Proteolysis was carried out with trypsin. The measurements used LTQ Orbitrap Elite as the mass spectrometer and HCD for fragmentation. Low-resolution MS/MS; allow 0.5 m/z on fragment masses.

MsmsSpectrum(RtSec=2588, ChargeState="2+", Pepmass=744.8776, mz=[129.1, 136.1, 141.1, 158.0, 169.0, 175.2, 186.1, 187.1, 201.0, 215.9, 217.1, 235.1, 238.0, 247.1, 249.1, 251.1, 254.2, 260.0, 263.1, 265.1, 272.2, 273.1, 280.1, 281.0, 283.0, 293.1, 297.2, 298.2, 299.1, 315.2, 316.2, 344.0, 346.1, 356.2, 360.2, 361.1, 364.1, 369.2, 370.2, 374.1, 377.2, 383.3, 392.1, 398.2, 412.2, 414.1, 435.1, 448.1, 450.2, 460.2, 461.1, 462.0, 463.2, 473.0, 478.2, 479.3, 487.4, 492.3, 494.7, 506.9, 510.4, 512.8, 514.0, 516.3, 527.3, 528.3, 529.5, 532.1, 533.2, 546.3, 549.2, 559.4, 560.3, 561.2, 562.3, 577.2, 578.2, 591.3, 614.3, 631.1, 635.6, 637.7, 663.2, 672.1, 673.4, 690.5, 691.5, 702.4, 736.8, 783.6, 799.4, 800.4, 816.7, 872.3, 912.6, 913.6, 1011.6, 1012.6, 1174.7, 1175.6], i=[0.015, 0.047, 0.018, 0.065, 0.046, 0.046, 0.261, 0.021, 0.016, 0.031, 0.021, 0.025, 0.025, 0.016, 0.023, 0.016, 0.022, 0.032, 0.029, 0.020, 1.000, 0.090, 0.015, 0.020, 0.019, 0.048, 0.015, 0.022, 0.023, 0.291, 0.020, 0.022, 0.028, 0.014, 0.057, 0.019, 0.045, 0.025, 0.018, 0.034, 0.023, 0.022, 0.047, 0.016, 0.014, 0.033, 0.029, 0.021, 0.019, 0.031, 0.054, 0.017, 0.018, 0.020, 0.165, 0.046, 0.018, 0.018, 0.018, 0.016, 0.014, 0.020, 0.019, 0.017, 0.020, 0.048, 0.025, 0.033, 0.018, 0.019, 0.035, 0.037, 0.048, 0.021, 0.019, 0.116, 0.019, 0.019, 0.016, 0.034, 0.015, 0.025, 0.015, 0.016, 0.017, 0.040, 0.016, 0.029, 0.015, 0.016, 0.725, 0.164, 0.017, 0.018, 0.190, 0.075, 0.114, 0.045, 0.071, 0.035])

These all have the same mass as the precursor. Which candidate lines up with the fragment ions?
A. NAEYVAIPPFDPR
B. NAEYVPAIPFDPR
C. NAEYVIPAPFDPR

Answer C: NAEYVIPAPFDPR.

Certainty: very high
Peaks accounted for:
136.1  immonium Y
169.0  b2-NH3
175.2  y1
186.1  b2
254.2  y2-H2O
272.2  y2
298.2  b3-NH3
315.2  b3
369.2  y3-H2O
460.2  b4-H2O
461.1  b4-NH3
462.0  b4-NH3 isotope
478.2  b4
479.3  b4 isotope
549.2  a5
559.4  b5-H2O
560.3  b5-NH3
561.2  b5-NH3 isotope
577.2  b5
578.2  b5 isotope
690.5  b6
691.5  b6 isotope
702.4  y6
799.4  y7
800.4  y7 isotope
912.6  y8
913.6  y8 isotope
1011.6  y9
1012.6  y9 isotope
1174.7  y10
1175.6  y10 isotope